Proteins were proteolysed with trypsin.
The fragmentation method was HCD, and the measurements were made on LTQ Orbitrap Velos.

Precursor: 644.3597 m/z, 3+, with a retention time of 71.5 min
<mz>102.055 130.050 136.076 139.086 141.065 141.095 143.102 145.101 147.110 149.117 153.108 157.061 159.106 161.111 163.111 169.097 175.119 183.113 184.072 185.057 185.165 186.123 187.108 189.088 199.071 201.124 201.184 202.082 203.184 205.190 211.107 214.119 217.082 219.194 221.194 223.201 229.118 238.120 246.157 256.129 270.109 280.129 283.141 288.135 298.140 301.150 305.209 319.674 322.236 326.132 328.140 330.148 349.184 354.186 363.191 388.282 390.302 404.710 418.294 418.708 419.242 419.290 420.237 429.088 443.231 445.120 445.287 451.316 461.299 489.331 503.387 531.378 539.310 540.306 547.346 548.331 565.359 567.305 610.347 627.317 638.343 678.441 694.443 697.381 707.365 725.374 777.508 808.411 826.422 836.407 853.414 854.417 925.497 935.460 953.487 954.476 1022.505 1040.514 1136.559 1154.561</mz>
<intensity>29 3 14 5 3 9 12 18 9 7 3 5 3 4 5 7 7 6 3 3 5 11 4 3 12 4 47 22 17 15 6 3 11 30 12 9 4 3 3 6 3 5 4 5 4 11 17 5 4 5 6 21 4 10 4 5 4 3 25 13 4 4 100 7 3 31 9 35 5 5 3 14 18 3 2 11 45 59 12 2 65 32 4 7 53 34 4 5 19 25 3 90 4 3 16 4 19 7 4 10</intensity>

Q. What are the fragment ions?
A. y1 = 451.32, y2 = 565.36, y3 = 678.44, y4 = 777.51, b1 = 420.24, b2 = 567.31, b3 = 638.34, b4 = 725.37, b5 = 854.42, b6 = 953.49, b7 = 1040.51, b8 = 1154.56, y2-H2O = 547.35, y2-NH3 = 548.33, b4-H2O = 707.37, b5-H2O = 836.41, b7-H2O = 1022.51, a2 = 539.31, a3 = 610.35, a4 = 697.38, a5 = 826.42, a6 = 925.50, int. VS-H2O = 169.10, int. SN-H2O = 184.07, int. NV-CO = 186.12, int. VS = 187.11, int. SE-CO = 189.09, int. SE-H2O = 199.07, int. EV-CO = 201.12, int. SN = 202.08, int. EV-H2O = 211.11, int. NV = 214.12, int. SE = 217.08, int. EV = 229.12, int. VSN-H2O = 283.14, int. VSN = 301.15, E immonium = 102.06, tag ion = 305.21, a2 13C = 540.31, b6 13C = 954.48

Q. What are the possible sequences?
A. [iTRAQ8plex]-DFASEVSNVLNK[iTRAQ8plex]
P(correct): 99%

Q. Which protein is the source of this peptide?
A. RCG55706 (Stam, A0A0G2K9W6, Rattus norvegicus), residues 88 to 99.

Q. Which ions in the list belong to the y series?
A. y1, y2, y3 and y4.